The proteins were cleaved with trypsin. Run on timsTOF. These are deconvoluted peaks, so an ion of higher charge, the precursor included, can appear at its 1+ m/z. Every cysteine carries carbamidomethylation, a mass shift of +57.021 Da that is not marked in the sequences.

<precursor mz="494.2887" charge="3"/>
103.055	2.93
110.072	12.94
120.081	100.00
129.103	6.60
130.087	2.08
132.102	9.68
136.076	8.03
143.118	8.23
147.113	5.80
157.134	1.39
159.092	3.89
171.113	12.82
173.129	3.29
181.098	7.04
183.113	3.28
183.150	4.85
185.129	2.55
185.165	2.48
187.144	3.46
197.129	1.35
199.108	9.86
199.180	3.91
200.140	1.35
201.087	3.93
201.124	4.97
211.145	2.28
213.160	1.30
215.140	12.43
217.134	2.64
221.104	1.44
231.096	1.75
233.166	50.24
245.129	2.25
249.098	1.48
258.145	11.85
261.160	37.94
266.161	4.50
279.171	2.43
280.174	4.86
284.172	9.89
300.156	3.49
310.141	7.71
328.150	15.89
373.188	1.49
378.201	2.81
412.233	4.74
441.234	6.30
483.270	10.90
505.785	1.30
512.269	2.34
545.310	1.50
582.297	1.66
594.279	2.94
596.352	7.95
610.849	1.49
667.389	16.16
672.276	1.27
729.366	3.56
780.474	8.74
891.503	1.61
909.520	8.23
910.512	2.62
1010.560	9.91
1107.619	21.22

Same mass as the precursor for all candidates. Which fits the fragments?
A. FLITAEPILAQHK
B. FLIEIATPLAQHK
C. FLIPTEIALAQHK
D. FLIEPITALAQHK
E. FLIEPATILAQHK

FLIPTEIALAQHK, listed as C. Matching the b and y ions to the spectrum gives 9 for A, 9 for B, 13 for C, 9 for D and 9 for E.

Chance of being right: 99%
Peaks accounted for:
120.081: imm. F
233.166: a2
261.160: b2
1107.619: y10
667.389: y6
328.150: int. PTE
110.072: imm. H
171.113: int. PT-CO
483.270: y4
1010.560: y9
284.172: y2
199.108: int. PT
780.474: y7
909.520: y8
596.352: y5
310.141: int. PTE-H2O
181.098: int. PT-H2O
129.103: y1-H2O
441.234: int. IPTE
147.113: y1
183.150: int. IP-CO
412.233: y3
266.161: y2-H2O
185.129: int. IA
512.269: int. PTEIA
211.145: int. IP
130.087: y1-NH3
231.096: int. TE
891.503: y8-H2O
545.310: y10-H2O(2+)
610.849: y11(2+)
157.134: int. IA-CO
505.785: y9(2+)